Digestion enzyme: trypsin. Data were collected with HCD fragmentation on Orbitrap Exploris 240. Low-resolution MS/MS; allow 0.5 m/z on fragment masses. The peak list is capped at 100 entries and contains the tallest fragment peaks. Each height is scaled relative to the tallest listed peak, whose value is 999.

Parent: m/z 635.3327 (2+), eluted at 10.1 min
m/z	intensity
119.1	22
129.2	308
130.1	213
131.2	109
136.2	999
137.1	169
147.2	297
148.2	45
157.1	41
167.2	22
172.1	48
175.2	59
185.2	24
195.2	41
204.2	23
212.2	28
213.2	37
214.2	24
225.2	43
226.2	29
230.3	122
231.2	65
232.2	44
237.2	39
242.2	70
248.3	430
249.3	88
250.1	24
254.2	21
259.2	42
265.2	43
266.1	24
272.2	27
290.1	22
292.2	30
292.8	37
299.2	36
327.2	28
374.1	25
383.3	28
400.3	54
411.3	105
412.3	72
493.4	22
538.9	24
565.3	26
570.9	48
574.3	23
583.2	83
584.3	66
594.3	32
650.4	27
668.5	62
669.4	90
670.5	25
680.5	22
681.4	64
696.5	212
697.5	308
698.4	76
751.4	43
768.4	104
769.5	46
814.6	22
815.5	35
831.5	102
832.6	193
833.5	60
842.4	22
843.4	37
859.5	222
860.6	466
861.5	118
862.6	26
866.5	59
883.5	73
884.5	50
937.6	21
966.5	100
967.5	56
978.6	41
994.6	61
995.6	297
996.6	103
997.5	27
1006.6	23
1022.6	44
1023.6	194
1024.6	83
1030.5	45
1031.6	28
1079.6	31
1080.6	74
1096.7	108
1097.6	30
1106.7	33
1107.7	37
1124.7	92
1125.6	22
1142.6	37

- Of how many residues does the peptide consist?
  Residues: 10.

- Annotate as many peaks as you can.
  [(147.2, "y1 +K"), (248.3, "y2 +T"), (411.3, "y3 +Y"), (574.3, "y4 +Y"), (254.2, "b2 +RP"), (696.5, "b6"), (859.5, "b7 +Y"), (1022.6, "b8 +Y"), (230.3, "y2-H2O"), (669.4, "y5-H2O"), (1096.7, "y9-NH3"), (237.2, "b2-NH3"), (565.3, "b5-H2O"), (842.4, "b7-NH3"), (129.2, "a1"), (668.5, "a6"), (831.5, "a7"), (994.6, "a8"), (136.2, "Y immonium"), (1097.6, "y9-NH3 isotope")]

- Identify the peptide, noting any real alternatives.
  1. RPQNSLYYTK - 99%

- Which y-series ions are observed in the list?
  y1, y2, y3 and y4.

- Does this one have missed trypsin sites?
  It has none.